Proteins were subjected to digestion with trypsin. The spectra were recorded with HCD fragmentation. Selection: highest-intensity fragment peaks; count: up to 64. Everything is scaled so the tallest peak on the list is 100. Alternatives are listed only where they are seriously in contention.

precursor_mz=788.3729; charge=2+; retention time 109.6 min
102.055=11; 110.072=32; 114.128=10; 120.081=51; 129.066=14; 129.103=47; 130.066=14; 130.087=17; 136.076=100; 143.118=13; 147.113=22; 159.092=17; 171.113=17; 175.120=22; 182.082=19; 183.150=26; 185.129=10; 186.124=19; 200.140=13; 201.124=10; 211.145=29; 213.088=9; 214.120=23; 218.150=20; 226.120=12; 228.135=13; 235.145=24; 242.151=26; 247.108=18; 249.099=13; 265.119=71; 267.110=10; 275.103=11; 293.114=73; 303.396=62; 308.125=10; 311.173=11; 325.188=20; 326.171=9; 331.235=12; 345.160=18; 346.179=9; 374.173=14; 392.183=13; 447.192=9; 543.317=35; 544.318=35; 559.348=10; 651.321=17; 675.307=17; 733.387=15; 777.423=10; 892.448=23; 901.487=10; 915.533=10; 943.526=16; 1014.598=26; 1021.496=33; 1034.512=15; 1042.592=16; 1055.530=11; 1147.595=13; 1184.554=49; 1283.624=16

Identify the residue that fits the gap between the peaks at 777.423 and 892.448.
The spacing comes out at 115.025. That corresponds to aspartate (D), residue mass 115.027.

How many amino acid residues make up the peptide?
Its length is 13 residues.

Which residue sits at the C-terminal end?
Lysine, K.

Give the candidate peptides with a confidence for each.
EYVYEDSMDLIAK [high, 99%]

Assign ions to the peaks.
102.055 -> a1, 129.103 -> y1-H2O, 130.087 -> y1-NH3, 136.076 -> immonium Y, 147.113 -> y1, 200.140 -> y2-H2O, 201.124 -> y2-NH3, 218.150 -> y2, 265.119 -> a2, 275.103 -> b2-H2O, 293.114 -> b2, 331.235 -> y3, 374.173 -> b3-H2O, 392.183 -> b3, 447.192 -> internal-SMDL, 559.348 -> y5, 777.423 -> y7, 892.448 -> y8, 1021.496 -> y9, 1184.554 -> y10, 1283.624 -> y11